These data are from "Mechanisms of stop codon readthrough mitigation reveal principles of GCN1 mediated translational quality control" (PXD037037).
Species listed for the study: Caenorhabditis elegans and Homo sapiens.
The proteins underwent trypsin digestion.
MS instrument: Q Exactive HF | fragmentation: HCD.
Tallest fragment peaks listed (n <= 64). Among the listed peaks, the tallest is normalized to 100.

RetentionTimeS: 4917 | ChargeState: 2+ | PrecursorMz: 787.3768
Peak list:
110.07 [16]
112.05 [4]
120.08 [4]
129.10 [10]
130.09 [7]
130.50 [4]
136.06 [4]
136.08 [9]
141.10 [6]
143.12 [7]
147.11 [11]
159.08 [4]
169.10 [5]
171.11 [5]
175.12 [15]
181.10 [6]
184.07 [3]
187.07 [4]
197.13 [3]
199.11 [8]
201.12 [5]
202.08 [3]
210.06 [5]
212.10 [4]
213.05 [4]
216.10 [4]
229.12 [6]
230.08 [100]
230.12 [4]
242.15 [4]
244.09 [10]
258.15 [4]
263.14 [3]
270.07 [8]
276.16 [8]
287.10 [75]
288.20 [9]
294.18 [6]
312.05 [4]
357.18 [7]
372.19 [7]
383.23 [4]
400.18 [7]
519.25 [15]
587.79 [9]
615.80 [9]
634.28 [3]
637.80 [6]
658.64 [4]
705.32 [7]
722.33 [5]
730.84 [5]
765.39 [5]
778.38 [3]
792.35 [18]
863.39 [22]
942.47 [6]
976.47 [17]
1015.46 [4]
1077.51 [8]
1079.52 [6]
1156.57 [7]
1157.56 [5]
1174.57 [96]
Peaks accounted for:
| m/z | ion |
|---|---|
| 175.12 | y1 +R |
| 276.16 | y2 +T |
| 519.25 | y4 +NE |
| 634.28 | y5 +D |
| 705.32 | y6 +A |
| 792.35 | y7 +S |
| 863.39 | y8 +A |
| 976.47 | y9 +L |
| 1077.51 | y10 +T |
| 1174.57 | y11 +P |
| 587.79 | y11^2+ |
| 230.08 | b2 +ND |
| 287.10 | b3 +G |
| 400.18 | b4 +L |
| 1156.57 | y11-H2O |
| 1157.56 | y11-NH3 |
| 213.05 | b2-NH3 |
| 270.07 | b3-NH3 |
| 202.08 | a2 |
| 372.19 | a4 |
| 778.38 | precursor-H2O^2+ |
| 143.12 | internal GL-CO |
| 159.08 | internal AS |
| 171.11 | internal GL |
| 181.10 | internal PT-H2O |
| 187.07 | internal AD |
| 199.11 | internal PT |
| 216.10 | internal NE-CO |
| 244.09 | internal NE |
| 383.23 | internal PTLA |
First choice: NDGLPTLASADNETR
Confidence in the match: 0.99
Modified residues: none | Elemental formula: C63H104N20O27 | Precursor mass error: +0.7 ppm | Matched intensity: 72% | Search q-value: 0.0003 | Protein's organism: Caenorhabditis elegans